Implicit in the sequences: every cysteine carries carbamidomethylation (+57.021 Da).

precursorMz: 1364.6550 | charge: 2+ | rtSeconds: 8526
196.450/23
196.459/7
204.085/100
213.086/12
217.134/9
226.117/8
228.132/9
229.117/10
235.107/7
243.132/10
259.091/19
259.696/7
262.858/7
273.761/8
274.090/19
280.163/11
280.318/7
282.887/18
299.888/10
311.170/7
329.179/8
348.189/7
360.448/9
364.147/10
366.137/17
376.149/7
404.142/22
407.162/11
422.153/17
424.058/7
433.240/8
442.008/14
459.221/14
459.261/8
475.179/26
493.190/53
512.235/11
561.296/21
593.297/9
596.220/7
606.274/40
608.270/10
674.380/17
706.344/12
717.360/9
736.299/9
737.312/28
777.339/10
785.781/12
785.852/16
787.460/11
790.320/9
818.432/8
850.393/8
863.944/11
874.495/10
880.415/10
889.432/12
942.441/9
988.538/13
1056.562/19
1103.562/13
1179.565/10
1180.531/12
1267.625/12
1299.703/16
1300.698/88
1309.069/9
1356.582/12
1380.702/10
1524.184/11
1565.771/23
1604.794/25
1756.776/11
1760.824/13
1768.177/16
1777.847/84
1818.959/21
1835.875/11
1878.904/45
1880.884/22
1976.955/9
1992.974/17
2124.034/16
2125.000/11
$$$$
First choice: EEYAIMLTPDGELYDNSIIQSAQK (0.99)
Elemental formula: C119H186N28O43S; Theoretical neutral mass: 2727.2949 Da; Mass error: +0.2 ppm; Backbone bonds with an ion: 15 of 23; Source protein: GCN1 activator of EIF2AK4 (GCN1, A0A671VTA2); Taxon: Sparus aurata; Precursor neutral mass: 2727.295 Da
Matched peaks:
433.240: y4
561.296: y5
674.380: y6
787.460: y7
874.495: y8
988.538: y9
1103.562: y10
1565.771: y14
1777.847: y16
889.432: y16(2+)
1878.904: y17
259.091: b2
422.153: b3
493.190: b4
606.274: b5
737.312: b6
850.393: b7
329.179: y3-17
1760.824: y16-17
880.415: y16-18(2+)
404.142: b3-18
475.179: b4-18
348.189: internal YAI
364.147: internal EYA
459.261: internal IMLT
512.235: internal PDGEL

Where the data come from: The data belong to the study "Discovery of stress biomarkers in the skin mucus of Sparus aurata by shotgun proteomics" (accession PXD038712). Taxon: Sparus aurata. Gilthead seabream were exposed to mild and more intense levels of different stressors (overcrowding, repeated net-handling, hypoxia) in triplicate tanks, with four fish per tank sampled. Skin mucus proteomes were profiled by shotgun proteomics to find minimally invasive stress biomarkers and stress-related pathway changes. The sample: material: skin mucus; treatment: hypoxia. Protein cleavage by trypsin. Run on Q Exactive.